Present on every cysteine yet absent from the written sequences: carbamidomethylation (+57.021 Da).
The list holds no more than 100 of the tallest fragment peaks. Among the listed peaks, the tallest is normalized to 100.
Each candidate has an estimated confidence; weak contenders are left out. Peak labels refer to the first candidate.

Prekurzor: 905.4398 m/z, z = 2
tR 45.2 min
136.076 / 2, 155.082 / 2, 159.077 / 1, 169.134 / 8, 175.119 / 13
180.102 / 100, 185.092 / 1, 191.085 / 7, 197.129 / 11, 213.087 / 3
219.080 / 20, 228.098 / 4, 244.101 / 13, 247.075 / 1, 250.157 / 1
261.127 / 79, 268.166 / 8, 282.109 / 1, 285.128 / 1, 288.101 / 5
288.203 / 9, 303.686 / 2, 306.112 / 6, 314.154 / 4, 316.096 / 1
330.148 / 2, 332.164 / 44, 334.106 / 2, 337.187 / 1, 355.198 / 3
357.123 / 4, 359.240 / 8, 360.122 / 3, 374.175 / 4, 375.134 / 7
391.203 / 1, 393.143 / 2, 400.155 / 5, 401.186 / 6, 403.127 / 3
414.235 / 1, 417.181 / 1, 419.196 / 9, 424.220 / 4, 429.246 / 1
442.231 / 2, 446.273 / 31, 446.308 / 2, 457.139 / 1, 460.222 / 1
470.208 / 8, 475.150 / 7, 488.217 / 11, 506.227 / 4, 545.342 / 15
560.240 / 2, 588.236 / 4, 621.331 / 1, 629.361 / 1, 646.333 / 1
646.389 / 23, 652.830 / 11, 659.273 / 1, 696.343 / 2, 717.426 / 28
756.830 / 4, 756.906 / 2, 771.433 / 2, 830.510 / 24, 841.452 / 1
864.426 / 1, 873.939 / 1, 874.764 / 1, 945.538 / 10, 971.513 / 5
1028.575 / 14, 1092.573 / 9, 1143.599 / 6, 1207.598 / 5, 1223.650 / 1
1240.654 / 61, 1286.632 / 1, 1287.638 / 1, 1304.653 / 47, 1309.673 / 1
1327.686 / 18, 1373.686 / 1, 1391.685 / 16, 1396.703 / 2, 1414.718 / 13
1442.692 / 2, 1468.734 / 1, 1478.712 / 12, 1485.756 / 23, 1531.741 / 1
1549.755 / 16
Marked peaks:
261.127,b2
1240.654,y12-CH4SO
1304.653,y12
332.164,b3
446.273,y4
717.426,y7
830.510,y8
646.389,y6
1485.756,y15-CH4SO
219.080,M(ox)A internal
1327.686,y13-CH4SO
1549.755,y15
1391.685,y13
545.342,y5
1028.575,y10-CH4SO
1414.718,y14-CH4SO
175.119,y1
1478.712,y14
197.129,b2-CH4SO
652.830,y12^2
488.217,b5-H2O
945.538,y9
1092.573,y10
419.196,b4
288.203,y2
268.166,b3-CH4SO
359.240,y3
475.150,PDM(ox)D internal
191.085,M(ox)A-CO internal
306.112,M(ox)AS internal
401.186,b4-H2O
1143.599,y11-CH4SO
288.101,M(ox)AS-H2O internal
1207.598,y11
314.154,b3-H2O
506.227,b5
588.236,PDM(ox)DL internal
213.087,PD internal
355.198,b4-CH4SO
360.122,PDM(ox) internal
442.231,b5-CH4SO
696.343,y13^2
393.143,M(ox)ASS internal
159.077,AS internal
185.092,SP internal
659.273,PDM(ox)DLA internal
1287.638,y12-H2O+i
1286.632,y12-H2O
1531.741,y15-H2O
391.203,a4
1373.686,y13-H2O
429.246,y4-NH3
629.361,y6-NH3
Likeliest peptide: IM(ox)ASSPDM(ox)DLATVSALR [99%]
Mods: oxidation on M2 and oxidation on M8; Molecular formula: C74H128N20O28S2; Bond coverage: 15 of 16; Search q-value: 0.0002; Protein's organism: Homo sapiens; Observed mass: 1808.865 Da

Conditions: Sample details: material: SDS-PAGE gel band of immunoprecipitate; treatment: immunoprecipitation with monoclonal antibody; extract: antibody pull-down, in-gel digest. Digest: trypsin. MS/MS fragmentation: HCD.